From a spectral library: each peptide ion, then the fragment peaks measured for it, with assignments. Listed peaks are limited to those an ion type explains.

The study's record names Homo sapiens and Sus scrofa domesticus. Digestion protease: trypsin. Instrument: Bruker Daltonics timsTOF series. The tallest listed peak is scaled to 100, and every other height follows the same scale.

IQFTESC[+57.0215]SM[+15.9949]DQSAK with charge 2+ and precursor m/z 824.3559
* 242.147 : 100.00 <b_2>
* 389.219 : 54.31 <b_3>
* 433.243 : 24.24 <y_4>
* 472.251 : 29.05 <b_4-H2O>
* 490.267 : 61.11 <b_4>
* 506.223 : 42.67 <internal QFTE>
* 548.271 : 34.08 <y_5>
* 601.295 : 25.76 <b_5-H2O>
* 619.312 : 35.61 <b_5>
* 695.293 : 18.19 <y_6>
* 767.816 : 86.87 <y_13 2+>
* 782.331 : 81.10 <y_7>
* 815.348 : 78.32 <precursor-H2O 2+>
* 866.382 : 23.74 <b_7>
* 942.371 : 96.75 <y_8>
* 1029.392 : 62.37 <y_9>
* 1158.446 : 56.07 <y_10>
* 1259.490 : 25.51 <y_11>
* 1406.553 : 53.55 <y_12>
Confidence: almost certain, 99%